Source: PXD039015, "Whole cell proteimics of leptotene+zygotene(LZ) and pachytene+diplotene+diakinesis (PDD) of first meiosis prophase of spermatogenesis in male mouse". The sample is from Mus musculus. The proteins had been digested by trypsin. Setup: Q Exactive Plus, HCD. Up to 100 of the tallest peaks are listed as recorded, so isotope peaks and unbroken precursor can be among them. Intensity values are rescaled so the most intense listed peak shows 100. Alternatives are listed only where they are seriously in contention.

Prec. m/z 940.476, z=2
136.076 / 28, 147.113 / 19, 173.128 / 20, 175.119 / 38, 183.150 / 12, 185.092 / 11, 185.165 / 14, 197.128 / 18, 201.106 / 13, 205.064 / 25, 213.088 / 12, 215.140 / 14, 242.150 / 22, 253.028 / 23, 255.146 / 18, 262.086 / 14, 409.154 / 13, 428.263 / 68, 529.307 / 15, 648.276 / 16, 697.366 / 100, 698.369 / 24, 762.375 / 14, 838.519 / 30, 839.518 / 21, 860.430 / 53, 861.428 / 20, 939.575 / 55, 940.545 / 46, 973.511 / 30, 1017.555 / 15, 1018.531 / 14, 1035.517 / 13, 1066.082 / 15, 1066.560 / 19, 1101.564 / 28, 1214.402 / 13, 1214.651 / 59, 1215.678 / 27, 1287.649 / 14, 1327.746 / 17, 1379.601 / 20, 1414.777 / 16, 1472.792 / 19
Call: M(+15.99)GGFGSIIQLYPGDGPVR
Match confidence: near certain, 99%
Close rivals: nothing close
PTMs: oxidation on M1 | Molecular formula: C84H130N22O25S | Monoisotopic mass: 1878.9298 Da | Share of listed intensity explained: 54% | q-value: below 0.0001 | Protein match: tRNA (adenine(58)-N(1))-methyltransferase non-catalytic subunit TRM6 (Trmt6, Q8CE96) | Protein positions: 222-239 | Protein's organism: Mus musculus | Neutral mass: 1878.937 Da | Order not fixed by the main ion series: M1-G2, P12-D14, G15-V17
Interpreted peaks:
175.119,y1
428.263,y4
697.366,y7
860.430,y8
973.511,y9
1101.564,y10
1214.651,y11
1327.746,y12
1414.777,y13
205.064,b2
262.086,b3
409.154,b4
648.276,b7-H2O
197.128,int. PV
242.150,int. IQ
136.076,imm(Y)
698.369,y7+i
861.428,y8+i